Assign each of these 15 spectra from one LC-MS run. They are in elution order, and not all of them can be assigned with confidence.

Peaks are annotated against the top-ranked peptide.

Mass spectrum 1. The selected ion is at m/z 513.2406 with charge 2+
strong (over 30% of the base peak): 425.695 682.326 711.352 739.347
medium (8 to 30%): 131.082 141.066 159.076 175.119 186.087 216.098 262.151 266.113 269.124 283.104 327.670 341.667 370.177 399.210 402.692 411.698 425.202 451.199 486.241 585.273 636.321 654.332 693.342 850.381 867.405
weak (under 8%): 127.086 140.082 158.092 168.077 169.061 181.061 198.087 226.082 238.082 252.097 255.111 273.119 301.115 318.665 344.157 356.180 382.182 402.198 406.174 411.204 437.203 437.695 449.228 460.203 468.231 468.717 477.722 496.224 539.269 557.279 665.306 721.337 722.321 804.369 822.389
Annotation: [(739.347, "y7+"), (682.326, "y6+"), (425.695, "y8-NH3++"), (425.202, "y8-H2O++"), (341.667, "y6++"), (370.177, "y7++"), (399.210, "y3+"), (175.119, "y1+"), (585.273, "y5+"), (262.151, "y2+"), (269.124, "b3-H2O+"), (850.381, "y8-NH3+"), (159.076, "b2+"), (141.066, "b2-H2O+"), (216.098, "SQ internal"), (131.082, "a2+"), (867.405, "y8+"), (186.087, "QG internal"), (158.092, "y1-NH3+"), (722.321, "y7-NH3+"), (468.717, "y9-H2O++"), (198.087, "SQ-H2O internal"), (273.119, "SQG internal"), (477.722, "y9++"), (344.157, "b4+"), (721.337, "y7-H2O+"), (255.111, "SQG-H2O internal"), (665.306, "y6-NH3+"), (496.224, "y4-H2O+"), (382.182, "y3-NH3+")]
What it could be:
1. ASQGPAS(fo)HSR (unlikely, 25%)

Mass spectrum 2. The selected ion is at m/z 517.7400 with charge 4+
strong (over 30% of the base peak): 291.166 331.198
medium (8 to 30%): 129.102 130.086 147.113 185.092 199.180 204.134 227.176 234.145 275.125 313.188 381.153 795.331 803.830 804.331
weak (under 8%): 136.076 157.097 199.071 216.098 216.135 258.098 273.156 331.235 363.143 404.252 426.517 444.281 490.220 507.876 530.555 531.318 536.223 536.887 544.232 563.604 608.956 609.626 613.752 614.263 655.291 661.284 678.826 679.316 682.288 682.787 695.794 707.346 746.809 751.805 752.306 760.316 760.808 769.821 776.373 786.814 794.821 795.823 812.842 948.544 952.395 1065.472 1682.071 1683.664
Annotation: none
What it could be: unassigned

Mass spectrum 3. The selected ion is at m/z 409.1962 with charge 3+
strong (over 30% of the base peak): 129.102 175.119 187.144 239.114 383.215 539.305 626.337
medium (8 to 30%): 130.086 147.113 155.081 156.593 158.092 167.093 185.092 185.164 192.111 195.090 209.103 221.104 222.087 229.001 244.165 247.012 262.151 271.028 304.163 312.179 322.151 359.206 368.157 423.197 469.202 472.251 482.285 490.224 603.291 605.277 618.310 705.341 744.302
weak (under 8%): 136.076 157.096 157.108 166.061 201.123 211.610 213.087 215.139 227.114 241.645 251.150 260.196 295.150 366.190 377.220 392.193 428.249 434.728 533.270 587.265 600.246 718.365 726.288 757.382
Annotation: [(383.215, "y3+"), (175.119, "y1+"), (626.337, "y6+"), (239.114, "b2+"), (539.305, "y5+"), (129.102, "GV-CO internal"), (312.179, "y2+"), (192.111, "y3++"), (482.285, "y4+"), (469.202, "b4+"), (209.103, "AH internal"), (156.593, "y2++"), (368.157, "b3+"), (744.302, "b7+"), (158.092, "y1-NH3+"), (221.104, "b2-H2O+"), (757.382, "y7+"), (726.288, "b7-H2O+"), (157.096, "GV internal"), (241.645, "y4++"), (295.150, "y2-NH3+"), (366.190, "y3-NH3+"), (600.246, "b5+"), (157.108, "y1-H2O+")]
What it could be:
1. THT(fo)TMSGVAHR (possible, 55%)
2. THTT(fo)MSGVAHR (unlikely, 35%)

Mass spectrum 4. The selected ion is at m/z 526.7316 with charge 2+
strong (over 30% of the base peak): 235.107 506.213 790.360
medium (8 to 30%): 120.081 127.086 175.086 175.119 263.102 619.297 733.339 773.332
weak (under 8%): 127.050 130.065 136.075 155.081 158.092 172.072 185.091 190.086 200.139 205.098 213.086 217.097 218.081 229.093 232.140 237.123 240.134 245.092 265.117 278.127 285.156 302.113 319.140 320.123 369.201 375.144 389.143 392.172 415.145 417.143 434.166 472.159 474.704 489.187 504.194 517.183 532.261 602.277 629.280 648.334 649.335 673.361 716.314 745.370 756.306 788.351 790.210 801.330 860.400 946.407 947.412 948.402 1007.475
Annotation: [(235.107, "a2+"), (790.360, "y7+"), (506.213, "y4+"), (120.081, "imm(F)"), (619.297, "y5+"), (263.102, "b2+"), (773.332, "y7-NH3+"), (733.339, "y6+"), (175.119, "y1+"), (489.187, "y4-NH3+"), (392.172, "y3+"), (172.072, "GN internal"), (320.123, "b3+"), (278.127, "y2+"), (716.314, "y6-NH3+"), (434.166, "b4+"), (375.144, "y3-NH3+"), (229.093, "NN internal"), (417.143, "b4-NH3+"), (285.156, "GNI internal"), (245.092, "b2-H2O+"), (319.140, "FGN internal"), (302.113, "b3-H2O+"), (158.092, "y1-NH3+"), (602.277, "y5-NH3+"), (205.098, "FG internal")]
What it could be:
1. DFGNINNCR (confident, 99%)

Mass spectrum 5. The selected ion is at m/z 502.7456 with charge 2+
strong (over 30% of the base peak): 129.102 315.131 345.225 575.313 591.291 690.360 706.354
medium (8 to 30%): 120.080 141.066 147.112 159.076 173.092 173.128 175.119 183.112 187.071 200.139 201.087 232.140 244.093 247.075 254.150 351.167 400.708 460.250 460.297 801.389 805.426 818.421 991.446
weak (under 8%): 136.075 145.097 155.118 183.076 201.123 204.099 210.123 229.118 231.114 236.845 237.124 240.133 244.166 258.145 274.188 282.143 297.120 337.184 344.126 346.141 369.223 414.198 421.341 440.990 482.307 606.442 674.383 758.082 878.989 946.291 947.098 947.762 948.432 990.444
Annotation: [(591.291, "y5+"), (345.225, "y3+"), (690.360, "y6+"), (315.131, "b3+"), (460.250, "y4+"), (187.071, "b2+"), (175.119, "y1+"), (400.708, "y7-H2O++"), (801.389, "y7-NH3+"), (244.093, "DQ internal"), (232.140, "y2+"), (159.076, "a2+"), (818.421, "y7+"), (247.075, "MD internal"), (201.123, "DL-CO internal"), (414.198, "b4+"), (231.114, "VM internal"), (346.141, "VMD internal"), (297.120, "b3-H2O+"), (229.118, "DL internal")]
What it could be:
1. ADQVMDLGR (confident, 99%)

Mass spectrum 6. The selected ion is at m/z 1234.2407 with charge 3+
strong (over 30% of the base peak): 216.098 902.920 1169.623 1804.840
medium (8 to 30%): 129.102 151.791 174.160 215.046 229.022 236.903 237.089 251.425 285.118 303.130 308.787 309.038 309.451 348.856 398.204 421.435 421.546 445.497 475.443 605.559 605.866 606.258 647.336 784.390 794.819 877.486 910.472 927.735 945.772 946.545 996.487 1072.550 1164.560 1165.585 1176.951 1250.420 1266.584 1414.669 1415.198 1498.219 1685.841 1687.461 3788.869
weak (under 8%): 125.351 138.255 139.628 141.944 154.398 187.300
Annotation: [(902.920, "y18++"), (1804.840, "y18+"), (216.098, "b2+"), (647.336, "y7+"), (1498.219, "y32++"), (285.118, "b3-H2O+"), (1164.560, "y12+"), (129.102, "y1-H2O+"), (303.130, "b3+"), (996.487, "y10+"), (398.204, "b4-H2O+"), (784.390, "y8+")]
What it could be:
1. SQSLC(cam)EPAPLSGASASPSPAPPAC(cam)SQPAPDHPSSAASK at M+1 (possible, 60%)

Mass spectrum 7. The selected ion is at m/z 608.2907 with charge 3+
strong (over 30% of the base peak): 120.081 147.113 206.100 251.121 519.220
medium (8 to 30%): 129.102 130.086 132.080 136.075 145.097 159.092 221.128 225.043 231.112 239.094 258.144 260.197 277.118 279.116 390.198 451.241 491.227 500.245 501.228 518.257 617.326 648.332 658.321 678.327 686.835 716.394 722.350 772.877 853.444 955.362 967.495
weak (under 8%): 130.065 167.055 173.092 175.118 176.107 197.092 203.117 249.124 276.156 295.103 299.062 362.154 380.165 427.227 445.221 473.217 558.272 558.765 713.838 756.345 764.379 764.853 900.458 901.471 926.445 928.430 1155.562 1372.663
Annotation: [(251.121, "a2+"), (120.081, "imm(F)"), (147.113, "y1+"), (129.102, "y1-H2O+"), (617.326, "y5+"), (279.116, "b2+"), (130.086, "y1-NH3+"), (772.877, "y14++"), (686.835, "y12++"), (390.198, "y3+"), (722.350, "y13++"), (518.257, "y4+"), (716.394, "y6+"), (145.097, "TA-CO internal"), (501.228, "y4-NH3+"), (258.144, "y2-H2O+"), (853.444, "y7+"), (658.321, "y11++"), (967.495, "y8+"), (231.112, "FT-H2O internal"), (500.245, "y4-H2O+"), (221.128, "FT-CO internal"), (678.327, "y12-NH3++"), (173.092, "TA internal"), (362.154, "b3-H2O+"), (276.156, "y2+"), (380.165, "b3+"), (249.124, "FT internal"), (1372.663, "y12+"), (713.838, "y13-NH3++"), (427.227, "y7++")]
What it could be:
1. MFTAGSNFNHVVQNEK (confident, 99%)

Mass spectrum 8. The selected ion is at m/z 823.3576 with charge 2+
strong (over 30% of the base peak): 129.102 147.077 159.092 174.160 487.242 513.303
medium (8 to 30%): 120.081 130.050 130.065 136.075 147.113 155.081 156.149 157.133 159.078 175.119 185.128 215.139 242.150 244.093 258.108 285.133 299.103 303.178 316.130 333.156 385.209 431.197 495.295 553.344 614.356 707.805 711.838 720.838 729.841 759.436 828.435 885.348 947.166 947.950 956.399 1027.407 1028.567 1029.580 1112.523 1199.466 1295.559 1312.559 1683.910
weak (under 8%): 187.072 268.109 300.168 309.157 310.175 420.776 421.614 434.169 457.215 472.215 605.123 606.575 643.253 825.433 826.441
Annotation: [(159.092, "imm(W)"), (147.077, "y1+"), (333.156, "y2+"), (130.050, "y1-NH3+"), (1199.466, "b12+"), (316.130, "y2-NH3+"), (285.133, "b2+"), (885.348, "b8+"), (120.081, "imm(F)"), (1312.559, "b13+"), (244.093, "AGD internal"), (956.399, "b9+"), (1027.407, "b10+"), (434.169, "b8-H2O++"), (643.253, "b5+")]
What it could be:
1. FHENDNGAAAGDLWQ at M+1 (confident, 99%)

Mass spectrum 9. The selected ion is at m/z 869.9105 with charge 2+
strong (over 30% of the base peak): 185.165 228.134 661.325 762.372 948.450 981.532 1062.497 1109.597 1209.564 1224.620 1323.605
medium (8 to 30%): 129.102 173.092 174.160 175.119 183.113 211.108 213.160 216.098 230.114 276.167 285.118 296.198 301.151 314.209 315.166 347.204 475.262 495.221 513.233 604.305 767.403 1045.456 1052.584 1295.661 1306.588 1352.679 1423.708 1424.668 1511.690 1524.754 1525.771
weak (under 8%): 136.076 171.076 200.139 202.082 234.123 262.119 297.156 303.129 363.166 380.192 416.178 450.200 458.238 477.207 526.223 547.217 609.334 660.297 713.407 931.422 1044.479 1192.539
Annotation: [(762.372, "y7+"), (1062.497, "y9+"), (948.450, "y8+"), (661.325, "y6+"), (1209.564, "y10+"), (1323.605, "y11+"), (228.134, "b2+"), (475.262, "y4+"), (347.204, "y3+"), (175.119, "y1+"), (1511.690, "y13+"), (173.092, "AT internal"), (276.167, "y2+"), (211.108, "b2-NH3+"), (315.166, "b3+"), (604.305, "y5+"), (216.098, "TN internal"), (285.118, "NST-H2O internal"), (301.151, "QAT internal"), (1306.588, "y11-NH3+"), (513.233, "b5-NH3+"), (363.166, "TNF internal"), (1192.539, "y10-NH3+"), (200.139, "a2+"), (416.178, "TGEQ internal"), (297.156, "b3-H2O+"), (262.119, "NF internal"), (1044.479, "y9-H2O+"), (234.123, "NF-CO internal"), (303.129, "NST internal"), (450.200, "STNF internal"), (931.422, "y8-NH3+"), (458.238, "y4-NH3+"), (660.297, "b6-NH3+"), (477.207, "TNFN internal"), (202.082, "NS internal")]
What it could be:
1. LNSTNFNWTGEQATR (confident, 99%)

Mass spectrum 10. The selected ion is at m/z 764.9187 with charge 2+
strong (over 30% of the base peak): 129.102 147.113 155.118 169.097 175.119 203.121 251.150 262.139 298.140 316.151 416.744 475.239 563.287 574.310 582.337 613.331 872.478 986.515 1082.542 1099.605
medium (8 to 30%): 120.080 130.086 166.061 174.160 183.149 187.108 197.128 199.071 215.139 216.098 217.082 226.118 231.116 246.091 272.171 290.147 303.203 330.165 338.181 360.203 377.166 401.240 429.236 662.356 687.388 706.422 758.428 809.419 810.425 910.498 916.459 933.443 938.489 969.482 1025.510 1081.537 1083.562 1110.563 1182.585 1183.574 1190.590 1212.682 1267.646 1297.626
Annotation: [(986.515, "y8+"), (298.140, "b3-H2O+"), (1099.605, "y9+"), (316.151, "b3+"), (175.119, "y1+"), (574.310, "y4+"), (475.239, "y3+"), (872.478, "y7+"), (169.097, "b2-H2O+"), (330.165, "SEI internal"), (687.388, "y5+"), (758.428, "y6+"), (401.240, "a4+"), (662.356, "y11-H2O++"), (338.181, "y2+"), (969.482, "y8-NH3+"), (1212.682, "y10+"), (187.108, "b2+"), (429.236, "b4+")]
What it could be:
1. VSEIINNAIVHYR at M+1 (confident, 99%)

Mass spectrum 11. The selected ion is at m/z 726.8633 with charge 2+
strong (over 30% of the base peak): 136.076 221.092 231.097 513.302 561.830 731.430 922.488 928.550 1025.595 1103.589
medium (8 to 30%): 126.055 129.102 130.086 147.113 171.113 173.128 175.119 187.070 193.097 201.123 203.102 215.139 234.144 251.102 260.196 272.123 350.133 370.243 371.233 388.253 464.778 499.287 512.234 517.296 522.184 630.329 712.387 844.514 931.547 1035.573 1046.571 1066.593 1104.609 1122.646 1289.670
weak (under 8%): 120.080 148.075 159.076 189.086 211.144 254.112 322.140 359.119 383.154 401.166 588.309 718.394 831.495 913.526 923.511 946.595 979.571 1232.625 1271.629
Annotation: [(136.076, "imm(Y)"), (731.430, "y6+"), (221.092, "b2+"), (1103.589, "y10+"), (931.547, "y8+"), (1289.670, "y12+"), (517.296, "y4+"), (129.102, "y1-H2O+"), (147.113, "y1+"), (187.070, "GE internal"), (193.097, "a2+"), (260.196, "y2+"), (844.514, "y7+"), (350.133, "b3+"), (1046.571, "y9+"), (173.128, "SL-CO internal"), (522.184, "b5+"), (201.123, "SL internal"), (130.086, "y1-NH3+"), (388.253, "y3+"), (371.233, "y3-NH3+"), (499.287, "y4-H2O+"), (370.243, "y3-H2O+"), (215.139, "LT internal"), (159.076, "GE-CO internal"), (1232.625, "y11+"), (322.140, "a3+"), (359.119, "GEGD internal"), (1271.629, "y12-H2O+"), (913.526, "y8-H2O+")]
What it could be:
1. YGEGDSLTLQ(deam)QLK (confident, 98%)

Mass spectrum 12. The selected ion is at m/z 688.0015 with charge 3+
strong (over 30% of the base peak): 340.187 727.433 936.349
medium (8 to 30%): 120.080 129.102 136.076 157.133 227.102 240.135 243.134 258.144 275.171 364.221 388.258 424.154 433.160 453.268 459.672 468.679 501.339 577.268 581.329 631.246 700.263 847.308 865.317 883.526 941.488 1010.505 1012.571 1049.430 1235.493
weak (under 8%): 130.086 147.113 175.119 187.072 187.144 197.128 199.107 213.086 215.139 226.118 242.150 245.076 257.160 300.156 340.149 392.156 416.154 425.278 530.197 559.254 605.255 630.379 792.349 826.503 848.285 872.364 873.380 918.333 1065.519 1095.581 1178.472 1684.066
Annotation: [(727.433, "y6+"), (340.187, "PEL internal"), (936.349, "b8+"), (364.221, "y6++"), (883.526, "y8+"), (865.317, "b7+"), (227.102, "PE internal"), (424.154, "b7-H2O++"), (501.339, "y4+"), (136.076, "imm(Y)"), (129.102, "y1-H2O+"), (1012.571, "y9+"), (388.258, "y3+"), (258.144, "y2-NH3+"), (275.171, "y2+"), (581.329, "PELLQ internal"), (1235.493, "b11+"), (468.679, "b8++"), (433.160, "b7++"), (631.246, "b5+"), (847.308, "b7-H2O+"), (453.268, "PELL internal"), (1049.430, "b9+"), (459.672, "b8-H2O++"), (700.263, "b6-H2O+"), (243.134, "LE internal"), (147.113, "y1+"), (257.160, "y2-H2O+"), (199.107, "PE-CO internal"), (530.197, "b4+"), (130.086, "y1-NH3+"), (300.156, "LEG internal"), (630.379, "y5+"), (242.150, "LQ internal"), (826.503, "y7+"), (416.154, "b3+"), (215.139, "LE-CO internal"), (848.285, "b7-NH3+"), (1178.472, "b10+"), (197.128, "VP internal"), (918.333, "b8-H2O+"), (187.072, "EG internal")]
What it could be:
1. DYHNTSM(ox)ALEGVPELLQK at M+1 (confident, 99%)

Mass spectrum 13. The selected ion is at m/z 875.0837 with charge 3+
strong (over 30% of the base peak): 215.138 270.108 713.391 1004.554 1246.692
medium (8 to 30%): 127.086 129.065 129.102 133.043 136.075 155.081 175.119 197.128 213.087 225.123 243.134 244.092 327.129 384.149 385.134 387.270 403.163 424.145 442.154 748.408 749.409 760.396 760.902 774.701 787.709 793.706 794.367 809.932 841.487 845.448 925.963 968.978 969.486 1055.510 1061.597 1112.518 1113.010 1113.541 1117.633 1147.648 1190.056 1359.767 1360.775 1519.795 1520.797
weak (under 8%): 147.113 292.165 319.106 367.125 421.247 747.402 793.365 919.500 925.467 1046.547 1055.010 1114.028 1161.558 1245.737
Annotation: [(713.391, "y6+"), (215.138, "a2+"), (270.108, "GPD internal"), (1004.554, "y8+"), (841.487, "y7+"), (1117.633, "y9+"), (387.270, "y3+"), (213.087, "PD internal"), (969.486, "y16++ M+1"), (175.119, "y1+"), (1055.510, "y18++ M+1"), (127.086, "GP-CO internal"), (225.123, "b2-H2O+"), (1113.010, "y19++ M+1"), (1520.797, "y12+ M+1"), (1519.795, "y12+"), (155.081, "GP internal"), (385.134, "PDGD internal"), (760.902, "y12++ M+1"), (136.075, "imm(Y)"), (968.978, "y16++"), (809.932, "y13++"), (1360.775, "y11+ M+1"), (925.963, "y15++ M+1"), (760.396, "y12++"), (1359.767, "y11+"), (243.134, "b2+"), (1112.518, "y19++"), (845.448, "y14++"), (403.163, "C(cam)IE internal"), (327.129, "PND internal"), (133.043, "imm(C(cam))"), (1055.010, "y18++"), (421.247, "y7++"), (292.165, "YK internal"), (319.106, "SC(cam)A internal"), (925.467, "y15++")]
What it could be:
1. EIGPDGDSC(cam)AVC(cam)IELYKPNDLVR at M+3 (confident, 99%)

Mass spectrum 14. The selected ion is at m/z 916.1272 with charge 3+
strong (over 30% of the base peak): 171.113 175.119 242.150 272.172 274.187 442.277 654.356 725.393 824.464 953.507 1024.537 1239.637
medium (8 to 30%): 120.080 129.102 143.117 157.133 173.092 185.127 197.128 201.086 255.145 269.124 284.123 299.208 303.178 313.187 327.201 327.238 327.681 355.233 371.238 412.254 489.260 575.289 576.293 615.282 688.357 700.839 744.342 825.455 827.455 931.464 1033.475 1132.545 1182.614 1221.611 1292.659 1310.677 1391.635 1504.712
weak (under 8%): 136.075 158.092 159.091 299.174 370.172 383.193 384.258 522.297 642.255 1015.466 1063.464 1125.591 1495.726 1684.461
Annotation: [(654.356, "y6+"), (725.393, "y7+"), (242.150, "b3+"), (442.277, "y4+"), (272.172, "y2+"), (953.507, "y9+"), (824.464, "y8+"), (1024.537, "y10+"), (171.113, "b2+"), (1239.637, "y13+"), (175.119, "y1+"), (143.117, "a2+"), (1182.614, "y12+"), (1310.677, "y14+"), (255.145, "y2-NH3+"), (327.238, "a4+"), (185.127, "AL internal"), (327.681, "y6++"), (1033.475, "b10+"), (1132.545, "b11+"), (120.080, "imm(F)"), (371.238, "y3+"), (157.133, "AL-CO internal"), (355.233, "b4+"), (1221.611, "y13-H2O+"), (201.086, "AE internal"), (688.357, "b7+"), (173.092, "TA internal"), (284.123, "APD internal"), (412.254, "b5+"), (1292.659, "y14-H2O+"), (197.128, "VP internal"), (1015.466, "b10-H2O+"), (383.193, "VAPD internal"), (1125.591, "y11+"), (384.258, "a5+"), (158.092, "y1-NH3+"), (1495.726, "y16-NH3+")]
What it could be:
1. AVALGFEDTEVTTTAGGTAEVAPDAVPR at M+1 (confident, 99%)

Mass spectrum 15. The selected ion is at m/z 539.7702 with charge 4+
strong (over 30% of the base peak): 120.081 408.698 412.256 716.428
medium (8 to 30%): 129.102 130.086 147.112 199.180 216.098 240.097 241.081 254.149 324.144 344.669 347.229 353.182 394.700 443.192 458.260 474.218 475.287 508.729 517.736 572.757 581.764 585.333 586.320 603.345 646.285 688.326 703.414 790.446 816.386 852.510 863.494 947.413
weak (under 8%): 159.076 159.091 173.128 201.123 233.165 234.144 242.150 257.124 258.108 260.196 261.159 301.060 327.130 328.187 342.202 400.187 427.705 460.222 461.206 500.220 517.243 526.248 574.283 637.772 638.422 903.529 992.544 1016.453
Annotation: [(120.081, "imm(F)"), (408.698, "b6++"), (716.428, "y6+"), (586.320, "y5-NH3+"), (603.345, "y5+"), (508.729, "b8-H2O++"), (646.285, "b10++"), (517.736, "b8++"), (347.229, "y3+"), (474.218, "b7++"), (147.112, "y1+"), (475.287, "y4+"), (572.757, "b9-H2O++"), (816.386, "b6+"), (324.144, "b2+"), (581.764, "b9++"), (585.333, "y5-H2O+"), (863.494, "y7+"), (129.102, "y1-H2O+"), (443.192, "b3-H2O+"), (458.260, "y4-NH3+"), (130.086, "y1-NH3+"), (216.098, "SQ internal"), (688.326, "b5+"), (344.669, "b5++"), (240.097, "QE-H2O internal"), (159.091, "imm(W)"), (233.165, "FL-CO internal"), (637.772, "b10-NH3++"), (574.283, "b4+"), (1016.453, "b8-H2O+"), (260.196, "y2+"), (173.128, "SL-CO internal"), (242.150, "LQ internal"), (258.108, "QE internal"), (461.206, "b3+"), (201.123, "SL internal"), (257.124, "QQ internal"), (261.159, "FL internal"), (400.187, "b6-NH3++"), (992.544, "y8+")]
What it could be:
1. HWHLNQMSQEFLQQSLK at M+2 (confident, 99%)

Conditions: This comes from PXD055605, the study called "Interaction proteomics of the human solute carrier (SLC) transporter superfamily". Sample from Homo sapiens. The sample: strain: HEK 293 Jump In T-REx; material: cells; genotype: overexpression of strep-HA-tagged SLC15A3; treatment: doxycycline induction; dose: 1 µg/mL doxycycline; time: 24 h induction; medium: high-glucose DMEM with 10% FBS; extract: StrepTactin affinity purification. Digestion of the proteins employed trypsin. Precursors were fragmented using HCD; instrument: Q Exactive.